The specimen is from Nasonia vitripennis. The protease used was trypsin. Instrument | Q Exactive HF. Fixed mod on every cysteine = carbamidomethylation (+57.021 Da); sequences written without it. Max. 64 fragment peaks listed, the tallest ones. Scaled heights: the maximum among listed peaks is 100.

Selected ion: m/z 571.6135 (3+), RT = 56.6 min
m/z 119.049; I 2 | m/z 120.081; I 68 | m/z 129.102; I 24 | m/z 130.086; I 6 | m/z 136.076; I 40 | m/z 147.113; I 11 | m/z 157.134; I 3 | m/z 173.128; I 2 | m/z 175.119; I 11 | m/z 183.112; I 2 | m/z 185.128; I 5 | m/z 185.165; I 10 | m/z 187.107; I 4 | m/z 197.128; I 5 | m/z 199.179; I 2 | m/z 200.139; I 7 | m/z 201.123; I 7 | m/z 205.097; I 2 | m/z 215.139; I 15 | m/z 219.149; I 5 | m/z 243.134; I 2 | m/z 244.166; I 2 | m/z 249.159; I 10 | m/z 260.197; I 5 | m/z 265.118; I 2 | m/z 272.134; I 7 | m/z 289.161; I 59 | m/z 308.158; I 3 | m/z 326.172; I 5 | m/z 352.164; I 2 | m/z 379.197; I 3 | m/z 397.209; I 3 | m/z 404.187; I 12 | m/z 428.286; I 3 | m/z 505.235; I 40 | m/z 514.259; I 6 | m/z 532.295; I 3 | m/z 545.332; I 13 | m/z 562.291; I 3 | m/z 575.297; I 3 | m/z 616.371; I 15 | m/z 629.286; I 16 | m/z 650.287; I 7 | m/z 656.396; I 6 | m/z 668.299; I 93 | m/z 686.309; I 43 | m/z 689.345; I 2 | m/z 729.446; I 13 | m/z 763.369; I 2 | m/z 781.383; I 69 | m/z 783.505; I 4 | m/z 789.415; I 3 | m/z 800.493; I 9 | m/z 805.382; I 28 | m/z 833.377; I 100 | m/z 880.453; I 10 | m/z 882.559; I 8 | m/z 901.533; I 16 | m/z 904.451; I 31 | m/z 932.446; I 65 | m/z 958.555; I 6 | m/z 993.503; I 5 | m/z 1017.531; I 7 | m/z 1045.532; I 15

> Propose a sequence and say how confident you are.
1. RIEDDGFVIYTDNR 99%

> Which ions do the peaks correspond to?
ion	m/z
imm(F)	120.081
imm(Y)	136.076
y1	175.119
internal-GF	205.097
internal-IE-CO	215.139
internal-IE	243.134
internal-YT	265.118
y2-NH3	272.134
y2	289.161
y3	404.187
y4	505.235
b4	514.259
b5	629.286
y5-H2O	650.287
y5	668.299
b6	686.309
y6-H2O	763.369
y6	781.383
a7	805.382
b7	833.377
y7	880.453
a8	904.451
b8	932.446
a9	1017.531
b9	1045.532

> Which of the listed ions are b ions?
b4, b5, b6, b7, b8 and b9.

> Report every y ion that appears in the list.
y1, y2, y3, y4, y5, y6 and y7.

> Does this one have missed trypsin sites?
The peptide has 1, after R1.

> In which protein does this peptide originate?
pyridoxal 5'-phosphate synthase (100678935, A0A7M7QIQ2), residues 63 to 76.